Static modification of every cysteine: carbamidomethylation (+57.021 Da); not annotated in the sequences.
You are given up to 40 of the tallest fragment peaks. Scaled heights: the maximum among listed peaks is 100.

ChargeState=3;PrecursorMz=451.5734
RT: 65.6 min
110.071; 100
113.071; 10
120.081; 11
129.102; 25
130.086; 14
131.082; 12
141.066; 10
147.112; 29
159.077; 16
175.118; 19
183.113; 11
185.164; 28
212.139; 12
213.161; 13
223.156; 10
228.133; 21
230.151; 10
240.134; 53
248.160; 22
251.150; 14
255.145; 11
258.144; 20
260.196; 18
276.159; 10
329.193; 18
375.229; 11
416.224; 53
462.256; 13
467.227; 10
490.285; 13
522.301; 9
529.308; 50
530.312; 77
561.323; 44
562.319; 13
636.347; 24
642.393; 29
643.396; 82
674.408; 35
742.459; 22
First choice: HLDTLHNFVTR - 0.99
PTMs: none
Elemental formula: C60H93N19O17
Monoisotopic mass: 1351.6997 Da
Precursor error: -1.0 ppm
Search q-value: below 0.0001
Protein match: Dystonin (Dst, Q91ZU6)
Protein positions: 697-707
Species: Mus musculus
Neutral mass: 1351.698 Da
Peak identities:
- 175.118: y1
- 375.229: y3
- 522.301: y4
- 636.347: y5
- 251.150: b2
- 467.227: b4
- 223.156: a2
- 110.071: immonium H
- 120.081: immonium F
Probably co-isolated: GTVLLSGPR (2+, m/z 450.27): b2 159.077, b3 258.144, y3 329.193, y4 416.224, y5 529.308, y6 642.393

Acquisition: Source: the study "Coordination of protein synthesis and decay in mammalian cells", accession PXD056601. Sample from Mus musculus. Protease used: trypsin. How were the spectra acquired? On Orbitrap Exploris 480, using HCD.